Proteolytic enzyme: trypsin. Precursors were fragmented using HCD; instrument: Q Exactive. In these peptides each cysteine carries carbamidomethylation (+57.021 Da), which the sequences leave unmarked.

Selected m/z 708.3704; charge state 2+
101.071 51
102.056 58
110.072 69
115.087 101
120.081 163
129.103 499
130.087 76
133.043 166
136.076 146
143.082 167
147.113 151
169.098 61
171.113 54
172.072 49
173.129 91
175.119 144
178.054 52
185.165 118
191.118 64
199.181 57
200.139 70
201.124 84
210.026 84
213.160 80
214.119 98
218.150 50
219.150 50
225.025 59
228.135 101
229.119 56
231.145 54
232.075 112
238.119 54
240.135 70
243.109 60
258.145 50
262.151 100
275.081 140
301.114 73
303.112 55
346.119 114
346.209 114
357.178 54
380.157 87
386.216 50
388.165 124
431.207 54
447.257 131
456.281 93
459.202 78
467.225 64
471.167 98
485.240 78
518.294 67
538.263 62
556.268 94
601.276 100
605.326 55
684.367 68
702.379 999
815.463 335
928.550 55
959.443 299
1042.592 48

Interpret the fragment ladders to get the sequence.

Precursor m/z 708.3704 at 2+ works out to 1414.726 Da neutral mass.

In the y series, reading runs from the C-terminus and begins at water plus a proton (19.018):
y1 147.113: +128.095 = K
y2 218.150: +71.037 = A
y? 346.209: +128.059 = possibly Q, or A + G
y? 447.257: +101.048 = T
y? 518.294: +71.037 = A
y? 605.326: +87.032 = S
y? 702.379: +97.053 = P
y? 815.463: +113.084 = L/I
y? 928.550: +113.087 = L/I
y? 1042.592: +114.042 = N
Delta (MH+ - last y): 373.14 = a stretch of undetermined residues

b series, N-terminal residue first, counted from a proton (1.007):
b2 143.082: +142.075 = possibly A + A
b3 214.119: +71.037 = A
b? 601.276: +387.157 = a stretch of undetermined residues

Given the precursor mass, the b ion at 214.119 and the y ion at 1042.592 break bonds that are 160.03 apart: C(+57.02)

That gives <gap 142.075>ACNLLPSAT<gap 128.059>AK; these steps do not settle the rest. L = Leu or Ile.

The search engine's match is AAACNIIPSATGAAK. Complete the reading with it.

142.075 Da is AA, whose residues add up to 142.074.
128.059 Da is GA, whose residues add up to 128.059.
Calculated mass 1414.724 Da; observed 1414.726 Da.

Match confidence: 99%
Labelled peaks: 115.087 = a2; 129.103 = y1-H2O; 130.087 = y1-NH3; 133.043 = immonium C(cam); 143.082 = b2; 147.113 = y1; 200.139 = y2-H2O; 201.124 = y2-NH3; 214.119 = b3; 218.150 = y2; 303.112 = int(AAC); 346.119 = int(ACN); 346.209 = y4; 357.178 = int(PSAT); 388.165 = int(CNI); 447.257 = y5; 459.202 = int(ACNI); 471.167 = b5-NH3; 518.294 = y6; 601.276 = b6; 605.326 = y7; 684.367 = y8-H2O; 702.379 = y8; 815.463 = y9; 928.550 = y10; 1042.592 = y11